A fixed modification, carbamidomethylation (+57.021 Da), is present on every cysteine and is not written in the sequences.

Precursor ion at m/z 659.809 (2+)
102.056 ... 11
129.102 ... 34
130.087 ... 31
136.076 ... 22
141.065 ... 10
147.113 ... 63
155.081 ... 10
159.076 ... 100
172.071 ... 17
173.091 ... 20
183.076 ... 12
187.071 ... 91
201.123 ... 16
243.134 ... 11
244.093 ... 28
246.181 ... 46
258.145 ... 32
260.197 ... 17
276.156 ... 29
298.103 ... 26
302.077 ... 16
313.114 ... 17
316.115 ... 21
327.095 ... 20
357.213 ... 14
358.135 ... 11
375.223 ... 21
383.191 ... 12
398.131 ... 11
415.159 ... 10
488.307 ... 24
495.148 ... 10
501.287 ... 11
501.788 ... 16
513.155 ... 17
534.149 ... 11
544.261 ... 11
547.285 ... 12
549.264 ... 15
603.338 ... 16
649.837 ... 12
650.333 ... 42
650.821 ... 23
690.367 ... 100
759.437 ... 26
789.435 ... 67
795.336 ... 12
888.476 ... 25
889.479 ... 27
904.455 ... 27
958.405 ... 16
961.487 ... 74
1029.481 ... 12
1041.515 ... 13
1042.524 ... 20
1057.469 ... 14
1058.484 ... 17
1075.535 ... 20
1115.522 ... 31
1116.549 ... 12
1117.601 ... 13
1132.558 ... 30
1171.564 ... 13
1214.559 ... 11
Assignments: {"102.056": "E immonium", "129.102": "y(1)-H2O", "130.087": "y(1)-NH3", "147.113": "y(1)", "159.076": "a(2)", "172.071": "internal GN", "187.071": "b(2)", "243.134": "internal LE", "244.093": "b(3)", "246.181": "y(2)", "357.213": "y(3)-H2O", "358.135": "b(4)", "375.223": "y(3)", "398.131": "b(5)-NH3", "415.159": "b(5)", "488.307": "y(4)", "513.155": "b(6)-NH3", "603.338": "y(5)", "690.367": "y(6)", "789.435": "y(7)", "904.455": "y(8)", "961.487": "y(9)", "1058.484": "y(10)-NH3", "1075.535": "y(10)", "1115.522": "y(11)-NH3", "1132.558": "y(11)"}
Possible peptides: {"DAGNGDVSDLEVK": "99%"}
Modifications: none; Elemental formula: C53H87N15O24; Intensity explained: 58%; Order not fixed by the main ion series: D1-A2

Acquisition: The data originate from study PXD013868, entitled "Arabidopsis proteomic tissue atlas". This one is from Arabidopsis thaliana. Sample conditions: strain: Columbia-0; genotype: wild type. Proteins were digested with trypsin. The measurements used Q Exactive HF as the mass spectrometer and HCD for fragmentation.